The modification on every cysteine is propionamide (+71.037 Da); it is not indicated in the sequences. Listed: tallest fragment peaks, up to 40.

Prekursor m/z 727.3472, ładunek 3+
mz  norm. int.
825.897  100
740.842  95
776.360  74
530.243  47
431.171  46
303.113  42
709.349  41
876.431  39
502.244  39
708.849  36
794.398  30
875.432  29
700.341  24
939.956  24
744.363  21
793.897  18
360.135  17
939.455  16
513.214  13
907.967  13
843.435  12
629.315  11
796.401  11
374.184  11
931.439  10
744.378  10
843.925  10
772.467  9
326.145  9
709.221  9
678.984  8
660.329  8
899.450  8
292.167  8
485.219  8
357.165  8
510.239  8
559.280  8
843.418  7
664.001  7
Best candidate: AGCQVVAPSDM[Oxidation]M[Oxidation]DGRVEAIK
Probability: 90%
Could also be: none close
Modified residues: oxidation on M11 and oxidation on M12; Chemical formula: C88H150N26O32S3; Mass error: +5.8 ppm; Intensity explained: 72%; Bond coverage: 6 of 19; From protein: Delta-aminolevulinic acid dehydratase (ALAD, P13716); Taxon: Homo sapiens; Neutral mass: 2179.020 Da; Residues the ladder does not order: A1-C3, P8-D13, G14-K20
Ions assigned:
303.113	b3+
360.135	internal GCQ
431.171	b4+
502.244	a5+
513.214	b5-NH3+
530.243	b5+
629.315	b6+
700.341	b7+
709.221	internal PSDM[Oxidation]M[Oxidation]D
740.842	y13++
744.363	y14-CH4SO++
772.467	y7+
776.360	y14++
793.897	y15-CH4SO++
794.398	y15-CH4SO++ M+1
825.897	y15++
843.435	y16-CH4SO++
875.432	y16++
939.455	y17++
939.956	y17++ M+1

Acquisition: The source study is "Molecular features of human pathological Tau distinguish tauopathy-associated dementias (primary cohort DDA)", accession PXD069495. The material is from Homo sapiens. Conditions of this sample: material: cerebral cortex; clinical group: Alzheimer disease; extract: sarkosyl-insoluble fraction. Peptides were generated by digestion with trypsin. Analysis was carried out on timsTOF Pro.